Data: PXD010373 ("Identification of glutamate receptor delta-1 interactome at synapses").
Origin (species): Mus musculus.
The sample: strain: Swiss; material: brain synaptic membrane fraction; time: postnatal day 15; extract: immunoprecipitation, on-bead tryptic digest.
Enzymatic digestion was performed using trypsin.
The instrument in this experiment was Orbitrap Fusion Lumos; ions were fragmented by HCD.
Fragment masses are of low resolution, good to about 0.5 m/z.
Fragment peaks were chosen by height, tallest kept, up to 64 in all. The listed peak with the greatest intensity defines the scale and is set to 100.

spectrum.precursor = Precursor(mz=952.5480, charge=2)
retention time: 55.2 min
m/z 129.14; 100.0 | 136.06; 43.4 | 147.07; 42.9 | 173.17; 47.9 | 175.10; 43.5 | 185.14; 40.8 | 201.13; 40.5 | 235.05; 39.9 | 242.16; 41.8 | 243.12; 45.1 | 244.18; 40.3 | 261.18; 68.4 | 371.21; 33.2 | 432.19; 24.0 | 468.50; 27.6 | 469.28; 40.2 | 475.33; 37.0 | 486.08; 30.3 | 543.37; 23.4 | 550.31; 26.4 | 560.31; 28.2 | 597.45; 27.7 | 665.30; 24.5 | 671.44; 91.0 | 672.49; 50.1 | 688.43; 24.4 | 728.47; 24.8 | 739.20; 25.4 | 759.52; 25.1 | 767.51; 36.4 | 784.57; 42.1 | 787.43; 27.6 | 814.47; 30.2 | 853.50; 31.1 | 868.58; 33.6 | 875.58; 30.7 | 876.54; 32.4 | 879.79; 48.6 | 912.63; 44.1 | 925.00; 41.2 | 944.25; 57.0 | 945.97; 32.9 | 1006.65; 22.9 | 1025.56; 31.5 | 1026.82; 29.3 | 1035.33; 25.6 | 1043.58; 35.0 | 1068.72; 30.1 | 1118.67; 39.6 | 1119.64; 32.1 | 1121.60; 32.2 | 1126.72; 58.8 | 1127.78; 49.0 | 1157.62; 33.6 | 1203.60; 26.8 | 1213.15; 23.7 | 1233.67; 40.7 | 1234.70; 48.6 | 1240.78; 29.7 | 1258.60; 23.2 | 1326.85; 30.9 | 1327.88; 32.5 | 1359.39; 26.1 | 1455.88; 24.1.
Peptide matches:
1. YGGTAQSLTLKLPVTINK	0.99
Modified residues: none
Molecular formula: C86H146N22O26
Calculated monoisotopic mass: 1903.0779 Da
Precursor mass error: +1.9 ppm
Matched intensity: 35%
Organism: Mus musculus
Assignments:
* 129.14 = y1-H2O
* 671.44 = y6
* 261.18 = y2
* 1126.72 = y10
* 672.49 = y6 isotope
* 1127.78 = y10 isotope
* 243.12 = y2-H2O
* 912.63 = y8
* 147.07 = y1
* 784.57 = y7
* 1233.67 = b12
* 475.33 = y4
* 1025.56 = y9
* 1326.85 = y12
* 560.31 = b6-H2O
* 550.31 = a6
* 665.30 = b7
* 432.19 = b5-H2O